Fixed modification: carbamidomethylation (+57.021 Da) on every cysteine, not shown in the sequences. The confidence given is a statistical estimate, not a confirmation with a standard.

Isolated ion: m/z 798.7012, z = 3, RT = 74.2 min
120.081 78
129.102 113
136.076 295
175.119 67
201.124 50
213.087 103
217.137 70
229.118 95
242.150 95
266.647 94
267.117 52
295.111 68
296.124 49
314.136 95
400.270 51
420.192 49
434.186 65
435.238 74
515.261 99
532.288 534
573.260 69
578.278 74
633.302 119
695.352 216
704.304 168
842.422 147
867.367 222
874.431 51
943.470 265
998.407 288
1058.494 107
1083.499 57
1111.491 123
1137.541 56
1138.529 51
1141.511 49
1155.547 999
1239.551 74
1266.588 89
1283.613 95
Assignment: GGKDSQMYMIQPDTFYPPYR
Estimated probability: 99%
Matched intensity: 90%; Bond coverage: 13 of 19; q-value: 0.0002; Measured neutral mass: 2393.082 Da; Order not fixed by the main ion series: G1-Q6, P18-Y19
Labelled peaks:
mz,ion
120.081,Imm-F
136.076,Imm-Y
175.119,y1
213.087,internal PD
242.150,internal IQ
266.647,y4²⁺
267.117,internal MY-CO
295.111,internal MY
296.124,internal PDT-H2O
314.136,internal PDT
434.186,b8²⁺
435.238,y3
515.261,y4-NH3
532.288,y4
573.260,b6
578.278,y9²⁺
633.302,y10-H2O²⁺
695.352,y5
704.304,b7
842.422,y6
867.367,b8
943.470,y7
998.407,b9
1058.494,y8
1083.499,a10
1111.491,b10
1137.541,y9-H2O
1138.529,y9-NH3
1155.547,y9
1239.551,b11
1266.588,y10-NH3
1283.613,y10

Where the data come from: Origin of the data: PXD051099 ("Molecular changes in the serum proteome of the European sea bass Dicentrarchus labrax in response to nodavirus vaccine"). Species: Dicentrarchus labrax. Conditions of this sample: material: blood serum. The digest was prepared with trypsin. Spectra were acquired on Orbitrap Exploris 480.